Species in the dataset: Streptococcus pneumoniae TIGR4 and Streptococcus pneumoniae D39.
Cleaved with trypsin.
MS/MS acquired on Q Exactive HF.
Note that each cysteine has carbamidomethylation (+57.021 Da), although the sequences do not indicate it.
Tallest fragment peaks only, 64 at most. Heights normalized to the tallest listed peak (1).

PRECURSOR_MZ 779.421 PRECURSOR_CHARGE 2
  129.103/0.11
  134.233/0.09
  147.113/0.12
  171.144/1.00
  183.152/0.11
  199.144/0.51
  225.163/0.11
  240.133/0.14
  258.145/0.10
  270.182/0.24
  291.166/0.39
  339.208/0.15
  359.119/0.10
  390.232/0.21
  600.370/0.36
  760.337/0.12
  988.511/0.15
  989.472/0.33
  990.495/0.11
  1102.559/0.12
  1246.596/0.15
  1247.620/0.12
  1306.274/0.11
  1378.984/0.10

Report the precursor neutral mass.
Mass (neutral) 1556.827 Da, computed as (m/z − 1.00728) × 2.

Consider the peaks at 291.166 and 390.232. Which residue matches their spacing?
The match is valine (V): gap 99.066, residue mass 99.068.

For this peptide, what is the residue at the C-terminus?
Lysine, symbol K.

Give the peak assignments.
y1 = 147.113 | y3 = 291.166 | y4 = 390.232 | y6 = 600.370 | y9 = 989.472 | y10 = 1102.559 | y12 = 1246.596 | b2 = 199.144 | y1-H2O = 129.103 | IGS-H2O internal = 240.133 | IGS internal = 258.145 | VIG internal = 270.182

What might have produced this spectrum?
VVIGSLDCNPIVSGK
Posterior probability: 0.99

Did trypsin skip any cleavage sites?
No, none.